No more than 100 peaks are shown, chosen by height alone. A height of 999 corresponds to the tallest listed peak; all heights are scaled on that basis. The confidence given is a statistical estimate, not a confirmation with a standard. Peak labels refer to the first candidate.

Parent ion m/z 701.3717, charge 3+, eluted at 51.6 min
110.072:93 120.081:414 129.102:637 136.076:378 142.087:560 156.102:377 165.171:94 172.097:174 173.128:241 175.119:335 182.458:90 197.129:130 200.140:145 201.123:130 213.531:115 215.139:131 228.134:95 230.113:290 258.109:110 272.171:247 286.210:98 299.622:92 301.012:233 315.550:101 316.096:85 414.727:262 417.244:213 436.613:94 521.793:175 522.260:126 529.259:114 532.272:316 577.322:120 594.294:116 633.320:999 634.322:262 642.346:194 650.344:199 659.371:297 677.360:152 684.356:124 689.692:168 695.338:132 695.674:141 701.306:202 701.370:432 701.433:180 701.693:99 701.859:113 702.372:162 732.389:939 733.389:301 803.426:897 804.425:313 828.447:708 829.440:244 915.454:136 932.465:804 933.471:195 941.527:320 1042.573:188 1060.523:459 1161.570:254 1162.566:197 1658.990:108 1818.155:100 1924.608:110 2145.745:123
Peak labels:
y1+ +R 175.119
y3+ +LE 417.244
y4+ +D 532.272
y5+ +T 633.320
y6+ +V 732.389
y7+ +A 803.426
y8+ +E 932.465
y9+ +Q 1060.523
y10+ +T 1161.570
b5+ 529.259
b6+ +L 642.346
b7+ +K(cm) 828.447
b7++ 414.727
b8+ +L 941.527
b9+ +T 1042.573
b9++ 521.793
b11++ +QE 650.344
y9-NH3++ 522.260
prec+++ 701.370
int. VT-CO 173.128
int. LT-H2O 197.129
int. VT 201.123
int. LT 215.139
int. TQ 230.113
int. QE 258.109
y5+ isotope 634.322
y6+ isotope 733.389
y7+ isotope 804.425
y8+ isotope 933.471
y10+ isotope 1162.566
Likeliest peptide: KVEGDLK(cm)LTQEAVTDLER
Conf.: likely
Precursor neutral mass: 2101.093 Da

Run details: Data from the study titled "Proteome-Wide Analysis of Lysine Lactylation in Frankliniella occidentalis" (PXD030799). The biological source of the sample is Frankliniella sp. BIOUG14947-G11. Proteolysis was carried out with trypsin. Instrument = Q Exactive HF; fragmentation = HCD.